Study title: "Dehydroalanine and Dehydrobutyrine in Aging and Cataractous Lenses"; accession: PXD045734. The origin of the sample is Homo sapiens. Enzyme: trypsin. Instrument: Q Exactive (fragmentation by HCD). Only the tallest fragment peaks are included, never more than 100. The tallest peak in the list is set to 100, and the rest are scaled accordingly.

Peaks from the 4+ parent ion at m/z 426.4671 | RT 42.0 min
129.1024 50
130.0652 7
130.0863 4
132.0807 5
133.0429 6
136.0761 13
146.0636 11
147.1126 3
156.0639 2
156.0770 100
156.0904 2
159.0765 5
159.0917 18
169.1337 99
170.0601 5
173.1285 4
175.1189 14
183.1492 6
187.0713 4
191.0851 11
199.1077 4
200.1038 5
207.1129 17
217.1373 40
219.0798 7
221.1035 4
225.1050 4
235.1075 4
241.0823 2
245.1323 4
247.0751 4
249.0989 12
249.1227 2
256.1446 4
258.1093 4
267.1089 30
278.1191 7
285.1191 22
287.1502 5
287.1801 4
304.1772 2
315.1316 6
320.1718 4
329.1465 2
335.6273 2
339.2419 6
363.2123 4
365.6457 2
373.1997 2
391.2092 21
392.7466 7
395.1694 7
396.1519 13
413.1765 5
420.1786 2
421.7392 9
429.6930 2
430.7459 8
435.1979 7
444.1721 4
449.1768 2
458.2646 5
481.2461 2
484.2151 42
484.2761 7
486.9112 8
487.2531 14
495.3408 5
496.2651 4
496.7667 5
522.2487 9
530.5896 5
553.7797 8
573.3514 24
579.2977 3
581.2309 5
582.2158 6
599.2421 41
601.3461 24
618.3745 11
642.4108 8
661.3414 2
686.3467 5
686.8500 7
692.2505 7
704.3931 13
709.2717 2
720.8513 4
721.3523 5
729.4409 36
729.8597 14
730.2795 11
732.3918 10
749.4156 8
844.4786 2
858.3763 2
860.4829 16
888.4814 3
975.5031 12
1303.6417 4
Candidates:
1. LMSFRPIKMDAQEH (confidence 99%)
PTMs: none
Elemental formula: C74H119N21O21S2
Calculated mass: 1701.8331 Da
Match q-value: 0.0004
Protein: Beta-crystallin B1 (CRYBB1, P53674)
Location: 136-149
Protein's organism: Homo sapiens
Measured neutral mass: 1701.839 Da
Order taken from the database: F4-P6
Matched peaks: 156.08 y1 | 217.14 a2 | 245.13 b2 | 267.11 y2-H2O | 285.12 y2 | 315.13 internal DAQ | 329.15 internal AQE | 339.24 internal PIK | 365.65 y6^2 | 373.20 internal SFR-H2O | 391.21 internal SFR | 395.17 y3-H2O | 396.15 y3-NH3 | 413.18 y3 | 429.69 y7^2 | 444.17 internal DAQE | 484.22 y4 | 486.91 y12^3 | 495.34 internal RPIK | 522.25 internal MSFR | 530.59 y13^3 | 581.23 y5-H2O | 582.22 y5-NH3 | 599.24 y5 | 686.35 y11^2 | 686.85 y11^2 M+1 | 704.39 a6 | 720.85 y12-H2O^2 | 721.35 y12-NH3^2 | 729.86 y12^2 | 730.28 y6 | 732.39 b6 | 858.38 y7